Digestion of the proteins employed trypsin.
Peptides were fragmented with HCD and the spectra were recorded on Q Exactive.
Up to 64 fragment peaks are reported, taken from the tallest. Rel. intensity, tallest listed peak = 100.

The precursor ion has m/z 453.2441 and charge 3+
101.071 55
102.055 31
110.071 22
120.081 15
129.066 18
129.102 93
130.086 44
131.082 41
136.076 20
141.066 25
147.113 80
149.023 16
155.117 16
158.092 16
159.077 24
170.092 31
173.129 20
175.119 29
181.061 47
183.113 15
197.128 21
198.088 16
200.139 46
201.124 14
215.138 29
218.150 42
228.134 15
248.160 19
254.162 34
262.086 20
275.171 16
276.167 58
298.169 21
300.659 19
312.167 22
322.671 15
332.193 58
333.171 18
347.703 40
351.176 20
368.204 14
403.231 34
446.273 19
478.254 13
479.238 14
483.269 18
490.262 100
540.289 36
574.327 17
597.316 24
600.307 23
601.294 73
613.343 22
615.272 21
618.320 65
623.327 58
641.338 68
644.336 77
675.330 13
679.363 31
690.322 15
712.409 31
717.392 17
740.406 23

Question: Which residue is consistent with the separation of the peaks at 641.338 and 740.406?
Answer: Difference 99.068, in line with valine (V) (residue mass 99.068).

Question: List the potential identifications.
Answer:
1. RPTQGTVQSAGGAK	0.99

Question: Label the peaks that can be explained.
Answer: 490.262 y6; 129.102 y1-H2O; 147.113 y1; 601.294 y7-NH3; 641.338 b6; 618.320 y7; 623.327 b6-H2O; 332.193 y4; 101.071 imm Q; 200.139 y2-H2O; 130.086 y1-NH3; 218.150 y2; 131.082 internal GT-CO; 540.289 b5; 254.162 b2; 403.231 y5; 712.409 a7; 679.363 prec^2+; 141.066 internal GT-H2O; 159.077 internal GT; 740.406 b7; 600.307 y7-H2O; 312.167 b6-H2O^2+; 613.343 a6; 300.659 y7-H2O^2+; 129.066 internal AG; 483.269 b4; 717.392 y8; 275.171 y3; 228.134 internal VQ; 201.124 y2-NH3; 478.254 b9^2+